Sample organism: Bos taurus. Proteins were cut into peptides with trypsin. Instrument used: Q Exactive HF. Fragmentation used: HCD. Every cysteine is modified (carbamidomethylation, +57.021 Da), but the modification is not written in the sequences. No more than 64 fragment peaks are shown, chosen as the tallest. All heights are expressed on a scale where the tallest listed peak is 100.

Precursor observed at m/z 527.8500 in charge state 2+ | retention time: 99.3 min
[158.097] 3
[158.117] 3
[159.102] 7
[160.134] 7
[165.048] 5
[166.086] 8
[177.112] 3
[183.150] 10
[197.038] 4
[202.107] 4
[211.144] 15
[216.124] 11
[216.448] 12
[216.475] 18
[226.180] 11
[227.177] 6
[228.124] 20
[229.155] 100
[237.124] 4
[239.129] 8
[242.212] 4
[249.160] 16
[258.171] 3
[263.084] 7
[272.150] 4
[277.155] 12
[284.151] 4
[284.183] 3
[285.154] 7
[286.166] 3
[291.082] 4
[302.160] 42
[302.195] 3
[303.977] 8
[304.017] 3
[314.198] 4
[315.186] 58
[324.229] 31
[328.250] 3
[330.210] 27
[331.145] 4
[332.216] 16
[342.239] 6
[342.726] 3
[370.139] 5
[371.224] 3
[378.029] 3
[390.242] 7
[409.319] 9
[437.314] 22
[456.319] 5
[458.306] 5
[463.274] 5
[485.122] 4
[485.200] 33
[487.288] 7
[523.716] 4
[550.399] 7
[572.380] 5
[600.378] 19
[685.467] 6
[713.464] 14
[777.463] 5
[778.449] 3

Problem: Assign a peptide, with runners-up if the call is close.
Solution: IYLPLLLPL (confidence 99%)

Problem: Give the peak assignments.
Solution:
| m/z | ion |
|---|---|
| 211.144 | y2-H2O |
| 229.155 | y2 |
| 249.160 | a2 |
| 277.155 | b2 |
| 324.229 | y3-H2O |
| 342.239 | y3 |
| 390.242 | b3 |
| 437.314 | y4-H2O |
| 487.288 | b4 |
| 572.380 | a5 |
| 600.378 | b5 |
| 685.467 | a6 |
| 713.464 | b6 |

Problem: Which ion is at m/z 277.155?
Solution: m/z: 277.155 | Ion: b2 | Description: the first 2 residues (IY), charge 1+